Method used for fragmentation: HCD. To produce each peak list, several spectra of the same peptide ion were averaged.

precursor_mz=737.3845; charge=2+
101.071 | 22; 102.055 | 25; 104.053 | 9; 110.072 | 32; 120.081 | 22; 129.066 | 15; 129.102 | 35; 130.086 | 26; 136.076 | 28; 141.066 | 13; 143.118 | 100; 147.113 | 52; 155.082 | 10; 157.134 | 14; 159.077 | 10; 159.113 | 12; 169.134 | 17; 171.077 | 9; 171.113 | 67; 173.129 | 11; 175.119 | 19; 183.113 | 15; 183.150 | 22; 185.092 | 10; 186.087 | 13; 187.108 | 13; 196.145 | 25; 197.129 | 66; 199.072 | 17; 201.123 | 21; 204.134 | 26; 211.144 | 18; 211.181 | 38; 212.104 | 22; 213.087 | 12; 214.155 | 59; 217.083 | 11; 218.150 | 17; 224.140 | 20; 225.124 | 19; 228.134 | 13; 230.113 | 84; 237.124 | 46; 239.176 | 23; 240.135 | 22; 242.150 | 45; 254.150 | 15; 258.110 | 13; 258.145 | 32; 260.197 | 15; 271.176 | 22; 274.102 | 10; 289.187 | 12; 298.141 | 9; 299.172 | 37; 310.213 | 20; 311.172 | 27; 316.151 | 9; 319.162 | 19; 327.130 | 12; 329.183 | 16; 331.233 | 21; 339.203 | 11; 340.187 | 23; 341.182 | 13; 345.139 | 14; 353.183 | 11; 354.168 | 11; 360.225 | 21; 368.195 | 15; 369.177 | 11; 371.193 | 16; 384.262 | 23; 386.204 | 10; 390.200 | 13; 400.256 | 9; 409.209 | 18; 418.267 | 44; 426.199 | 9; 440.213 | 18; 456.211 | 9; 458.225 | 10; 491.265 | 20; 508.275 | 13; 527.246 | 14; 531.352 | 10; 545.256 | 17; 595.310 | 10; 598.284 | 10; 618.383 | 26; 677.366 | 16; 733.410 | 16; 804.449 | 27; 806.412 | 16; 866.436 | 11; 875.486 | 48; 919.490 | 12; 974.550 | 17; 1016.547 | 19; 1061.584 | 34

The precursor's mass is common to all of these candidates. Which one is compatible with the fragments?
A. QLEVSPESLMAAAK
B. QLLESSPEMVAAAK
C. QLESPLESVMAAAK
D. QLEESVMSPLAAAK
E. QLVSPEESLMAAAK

C. Matched fragment ions of the b and y series: 7 for A, 5 for B, 12 for C, 7 for D and 6 for E.

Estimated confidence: near certain
What each peak is:
147.113  y1 +K
218.150  y2 +A
289.187  y3 +A
360.225  y4 +A
491.265  y5 +M
677.366  y7 +SV
806.412  y8 +E
919.490  y9 +L
1016.547  y10 +P
242.150  b2 +QL
371.193  b3 +E
458.225  b4 +S
129.102  y1-H2O
130.086  y1-NH3
201.123  y2-NH3
271.176  y3-H2O
224.140  b2-H2O
225.124  b2-NH3
353.183  b3-H2O
354.168  b3-NH3
440.213  b4-H2O
101.071  a1
214.155  a2
298.141  int(ESV-H2O)
316.151  int(ESV)
340.187  int(PLE)
102.055  imm(E)
104.053  imm(M)